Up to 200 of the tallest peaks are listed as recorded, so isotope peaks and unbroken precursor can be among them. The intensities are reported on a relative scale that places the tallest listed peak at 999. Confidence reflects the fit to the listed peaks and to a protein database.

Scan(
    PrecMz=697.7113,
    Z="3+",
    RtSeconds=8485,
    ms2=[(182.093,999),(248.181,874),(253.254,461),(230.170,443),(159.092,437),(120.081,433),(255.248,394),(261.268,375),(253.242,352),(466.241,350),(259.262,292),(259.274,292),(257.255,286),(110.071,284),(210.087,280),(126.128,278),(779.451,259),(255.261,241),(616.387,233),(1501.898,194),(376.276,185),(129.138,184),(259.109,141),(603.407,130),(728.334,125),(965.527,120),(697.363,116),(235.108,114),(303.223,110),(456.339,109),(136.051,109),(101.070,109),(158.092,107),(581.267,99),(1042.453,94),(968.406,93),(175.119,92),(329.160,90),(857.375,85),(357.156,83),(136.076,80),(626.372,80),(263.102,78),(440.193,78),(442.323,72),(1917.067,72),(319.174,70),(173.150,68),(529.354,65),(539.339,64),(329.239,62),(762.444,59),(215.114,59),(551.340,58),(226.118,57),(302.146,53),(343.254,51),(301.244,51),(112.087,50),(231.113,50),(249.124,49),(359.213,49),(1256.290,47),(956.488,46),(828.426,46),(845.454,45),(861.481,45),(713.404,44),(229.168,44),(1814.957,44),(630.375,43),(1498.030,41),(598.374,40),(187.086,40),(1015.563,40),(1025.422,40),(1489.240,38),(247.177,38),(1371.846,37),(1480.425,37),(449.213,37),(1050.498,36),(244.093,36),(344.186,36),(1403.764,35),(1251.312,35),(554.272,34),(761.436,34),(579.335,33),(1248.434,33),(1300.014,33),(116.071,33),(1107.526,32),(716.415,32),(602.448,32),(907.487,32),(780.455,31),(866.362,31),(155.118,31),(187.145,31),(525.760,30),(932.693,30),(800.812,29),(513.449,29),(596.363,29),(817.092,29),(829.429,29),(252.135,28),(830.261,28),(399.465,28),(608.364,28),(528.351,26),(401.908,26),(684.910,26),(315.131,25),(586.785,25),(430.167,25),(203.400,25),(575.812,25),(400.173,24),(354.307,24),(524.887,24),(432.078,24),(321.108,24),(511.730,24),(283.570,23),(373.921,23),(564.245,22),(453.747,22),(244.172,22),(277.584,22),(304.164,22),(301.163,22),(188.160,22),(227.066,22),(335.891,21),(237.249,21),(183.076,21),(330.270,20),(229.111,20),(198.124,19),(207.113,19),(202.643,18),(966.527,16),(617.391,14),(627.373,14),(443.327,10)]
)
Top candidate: (+229.16)-VLSSYWVAQDSSYK(+229.16) - 0.99
Molecular formula: C91[13C]8H149N19[15N]2O28
Calculated mass: 2090.1090 Da
Precursor error: +1.5 ppm
Bonds covered: 12 of 13
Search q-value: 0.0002
Species: Mytilus galloprovincialis
Neutral mass: 2090.112 Da
Stretches of unproven order: V7-A8
Assignments: 101.070 = imm(Q), 126.128 = tag reporter, 129.138 = tag reporter, 136.076 = imm(Y), 159.092 = imm(W), 230.170 = tag ion, 301.244 = a1, 329.239 = b1, 376.276 = y1, 442.323 = b2, 443.327 = b2 M+1, 529.354 = b3, 539.339 = y2, 598.374 = b4-H2O, 608.364 = y3-H2O, 616.387 = b4, 617.391 = b4 M+1, 626.372 = y3, 627.373 = y3 M+1, 713.404 = y4, 761.436 = b5-H2O, 779.451 = b5, 780.455 = b5 M+1, 828.426 = y5, 829.429 = y5 M+1, 956.488 = y6, 965.527 = b6, 966.527 = b6 M+1

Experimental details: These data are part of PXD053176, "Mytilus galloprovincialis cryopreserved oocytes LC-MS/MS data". Taxonomy: Mytilus galloprovincialis. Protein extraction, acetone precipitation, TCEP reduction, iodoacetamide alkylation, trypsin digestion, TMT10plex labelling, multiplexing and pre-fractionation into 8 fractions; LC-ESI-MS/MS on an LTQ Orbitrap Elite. Recorded for this sample: material: oocytes; multiplexed conditions: seawater control, DMSO 1.5 M, ethylene glycol 1.5 M, each cryoprotectant with flash freezing or monitored slow freezing; fraction: 6. Peptides were generated by digestion with trypsin. Source instrument: LTQ Orbitrap Elite.